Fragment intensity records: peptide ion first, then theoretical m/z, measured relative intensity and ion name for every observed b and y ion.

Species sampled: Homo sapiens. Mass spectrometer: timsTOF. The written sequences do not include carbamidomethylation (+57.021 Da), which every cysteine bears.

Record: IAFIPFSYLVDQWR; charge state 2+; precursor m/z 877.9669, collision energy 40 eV
332.197;93.3 <b3> | 489.257;100.0 <y3> | 816.436;65.4 <y6> | 979.500;31.7 <y7> | 1151.650;35.6 <b10> | 1310.653;57.7 <y10>

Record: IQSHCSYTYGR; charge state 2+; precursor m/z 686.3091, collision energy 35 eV
232.140;48.3 <y2> | 329.182;100.0 <b3> | 496.251;78.8 <y4> | 626.271;76.3 <b5> | 659.315;75.4 <y5> | 713.304;39.8 <b6> |
746.347;54.2 <y6> | 906.377;48.3 <y7> | 1043.436;60.2 <y8> | 1130.468;34.7 <y9>

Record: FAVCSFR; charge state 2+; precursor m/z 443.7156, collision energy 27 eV
219.113;56.4 <b2> | 409.219;41.2 <y3> | 569.250;46.1 <y4> | 668.318;57.4 <y5> | 739.356;100.0 <y6>